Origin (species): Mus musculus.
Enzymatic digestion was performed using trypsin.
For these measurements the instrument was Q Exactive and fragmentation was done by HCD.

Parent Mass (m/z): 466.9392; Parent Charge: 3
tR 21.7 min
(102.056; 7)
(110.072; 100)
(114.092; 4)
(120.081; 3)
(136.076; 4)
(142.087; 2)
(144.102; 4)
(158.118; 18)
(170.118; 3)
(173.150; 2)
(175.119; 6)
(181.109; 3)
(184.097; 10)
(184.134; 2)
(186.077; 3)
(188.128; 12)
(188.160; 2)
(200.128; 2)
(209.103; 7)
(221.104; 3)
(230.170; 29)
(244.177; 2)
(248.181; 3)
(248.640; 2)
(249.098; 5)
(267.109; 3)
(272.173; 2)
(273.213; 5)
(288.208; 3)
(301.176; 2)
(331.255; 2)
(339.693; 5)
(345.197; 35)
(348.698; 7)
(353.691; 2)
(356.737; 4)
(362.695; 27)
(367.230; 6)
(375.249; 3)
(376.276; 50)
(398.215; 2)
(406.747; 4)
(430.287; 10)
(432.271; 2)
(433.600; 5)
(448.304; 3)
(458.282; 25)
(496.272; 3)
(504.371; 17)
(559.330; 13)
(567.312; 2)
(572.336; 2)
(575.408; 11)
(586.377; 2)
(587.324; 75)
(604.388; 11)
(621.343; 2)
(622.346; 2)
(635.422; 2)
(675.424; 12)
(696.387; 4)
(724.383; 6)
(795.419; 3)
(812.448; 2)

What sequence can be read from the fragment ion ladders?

The precursor at m/z 466.9392, charge 3+, has a neutral mass of 1397.796 Da.

y-ion ladder, read starting at the C-terminus, from H2O plus a proton (19.018):
y1 376.276: +357.258 = K(+229.16)
y(n) 604.388: +228.112 = a mass that would fit D + L/I, or E + V, or M + P
y(n) 675.424: +71.036 = A
Step from the last y ion to MH+: 723.38 = an unread stretch

For the b series, read from the N-terminus and start from a proton (1.007):
b1 345.197: +344.190 = D with the terminal +229.16
b2 458.282: +113.085 = L/I
b3 587.324: +129.042 = E
b4 724.383: +137.059 = H
b5 795.419: +71.036 = A
Subtract the last b ion from the whole peptide (MH+, less water): 585.37 = an unread stretch

Putting the steps together: [TMT6plex]-DLEHA<228.112>K[TMT6plex]. This is not a full sequence. L = Leu or Ile.

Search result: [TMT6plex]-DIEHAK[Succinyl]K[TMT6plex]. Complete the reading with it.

Gap 228.112 -> K[Succinyl] (228.111)
Whole peptide: calculated 1397.792 Da, measured 1397.796.

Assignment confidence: 90%
Identified fragments:
- 110.072: imm(H)
- 587.324: b3
- 376.276: y1
- 345.197: b1
- 230.170: intact tag
- 362.695: b4 2+
- 458.282: b2
- 559.330: a3
- 675.424: y3
- 604.388: y2
- 430.287: a2
- 209.103: internal-HA
- 102.056: imm(E)
- 724.383: b4
- 249.098: internal-EH-H2O
- 696.387: a4
- 406.747: y4 2+
- 795.419: b5
- 181.109: internal-HA-CO
- 267.109: internal-EH
- 398.215: b5 2+
- 353.691: b4-H2O 2+
- 586.377: y2-H2O